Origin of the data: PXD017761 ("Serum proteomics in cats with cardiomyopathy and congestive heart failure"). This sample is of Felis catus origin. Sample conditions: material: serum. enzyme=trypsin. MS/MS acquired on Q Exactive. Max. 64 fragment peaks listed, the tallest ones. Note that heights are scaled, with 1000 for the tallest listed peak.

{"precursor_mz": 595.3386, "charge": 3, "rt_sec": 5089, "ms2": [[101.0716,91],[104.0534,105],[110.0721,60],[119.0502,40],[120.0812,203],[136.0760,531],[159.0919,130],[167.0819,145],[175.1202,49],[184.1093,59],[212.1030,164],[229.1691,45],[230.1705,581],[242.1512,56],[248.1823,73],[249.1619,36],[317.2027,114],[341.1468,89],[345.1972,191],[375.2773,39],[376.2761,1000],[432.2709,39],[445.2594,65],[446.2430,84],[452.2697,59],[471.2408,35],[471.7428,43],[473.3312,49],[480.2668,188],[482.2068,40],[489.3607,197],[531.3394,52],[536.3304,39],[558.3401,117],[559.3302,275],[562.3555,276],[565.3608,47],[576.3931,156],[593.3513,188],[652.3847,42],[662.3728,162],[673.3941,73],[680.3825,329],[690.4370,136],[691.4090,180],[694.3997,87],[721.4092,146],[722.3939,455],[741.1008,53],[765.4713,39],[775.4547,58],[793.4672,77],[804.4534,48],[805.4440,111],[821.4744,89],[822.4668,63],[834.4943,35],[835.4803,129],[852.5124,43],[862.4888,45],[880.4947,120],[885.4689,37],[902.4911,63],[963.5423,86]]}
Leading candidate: (+229.16)-N(+0.98)TLYLQMNSLK(+229.16) (prob. 50%) or (+229.16)-N(+0.98)TIYLQMNSLK(+229.16) (prob. 50%)
The sequence fits with Ile and with Leu.
Precursor neutral mass: 1782.994 Da
Marked peaks, taking the likeliest candidate: {"y1": 376.2761, "tag ion": 230.1705, "imm(Y)": 136.0760, "b4": 722.3939, "b3": 559.3302, "y2": 489.3607, "b1": 345.1972, "y3": 576.3931, "y4": 690.4370, "b5": 835.4803, "a1": 317.2027, "imm(M)": 104.0534, "imm(Q)": 101.0716, "y5": 821.4744, "a4": 694.3997, "b6": 963.5423, "b2": 446.2430, "internal-LQ": 242.1512, "a3": 531.3394, "y5-NH3": 804.4534}